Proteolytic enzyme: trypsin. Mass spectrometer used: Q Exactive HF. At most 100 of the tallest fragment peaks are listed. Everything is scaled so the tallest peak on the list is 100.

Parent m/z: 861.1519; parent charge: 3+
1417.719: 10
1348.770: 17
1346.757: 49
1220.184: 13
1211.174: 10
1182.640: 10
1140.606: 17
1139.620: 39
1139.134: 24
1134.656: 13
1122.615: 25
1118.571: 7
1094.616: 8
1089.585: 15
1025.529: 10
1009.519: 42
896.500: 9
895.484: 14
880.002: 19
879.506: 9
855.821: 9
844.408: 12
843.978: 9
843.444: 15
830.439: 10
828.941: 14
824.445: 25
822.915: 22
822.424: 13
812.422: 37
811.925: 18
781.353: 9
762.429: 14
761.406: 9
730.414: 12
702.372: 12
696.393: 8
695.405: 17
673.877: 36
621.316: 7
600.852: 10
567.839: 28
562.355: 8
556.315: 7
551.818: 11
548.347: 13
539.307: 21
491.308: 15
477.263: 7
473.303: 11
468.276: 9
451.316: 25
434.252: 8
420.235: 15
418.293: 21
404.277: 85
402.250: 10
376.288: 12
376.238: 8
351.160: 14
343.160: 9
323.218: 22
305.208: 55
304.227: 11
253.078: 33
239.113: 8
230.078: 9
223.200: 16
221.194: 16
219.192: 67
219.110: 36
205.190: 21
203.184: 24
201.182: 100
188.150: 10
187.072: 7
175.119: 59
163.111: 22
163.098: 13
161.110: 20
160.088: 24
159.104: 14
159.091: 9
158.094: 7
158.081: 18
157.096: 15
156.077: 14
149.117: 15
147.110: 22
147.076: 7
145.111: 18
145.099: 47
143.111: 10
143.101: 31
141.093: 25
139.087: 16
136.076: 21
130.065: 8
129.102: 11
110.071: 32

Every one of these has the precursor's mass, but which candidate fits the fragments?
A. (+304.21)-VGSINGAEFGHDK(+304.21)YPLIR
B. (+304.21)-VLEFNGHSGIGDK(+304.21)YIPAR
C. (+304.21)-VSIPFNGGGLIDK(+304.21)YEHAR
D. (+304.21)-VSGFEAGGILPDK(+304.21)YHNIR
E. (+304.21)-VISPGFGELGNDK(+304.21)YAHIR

Option D: (+304.21)-VSGFEAGGILPDK(+304.21)YHNIR. Compare the matched b and y ions: 3 for A, 3 for B, 4 for C, 19 for D and 3 for E.

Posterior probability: 99%
Fragment assignments: 110.071 -> immonium H, 136.076 -> immonium Y, 158.094 -> y(1)-NH3, 175.119 -> y(1), 376.288 -> a(1), 402.250 -> y(3), 404.277 -> b(1), 473.303 -> b(2)-H2O, 491.308 -> b(2), 539.307 -> y(4), 567.839 -> y(6)++, 673.877 -> y(8)++, 695.405 -> b(4), 702.372 -> y(5), 730.414 -> y(9)++, 824.445 -> b(5), 843.978 -> y(12)++, 879.506 -> y(13)++, 895.484 -> b(6), 1009.519 -> b(8), 1089.585 -> y(17)++, 1094.616 -> a(9), 1122.615 -> b(9), 1134.656 -> y(6), 1346.757 -> y(8)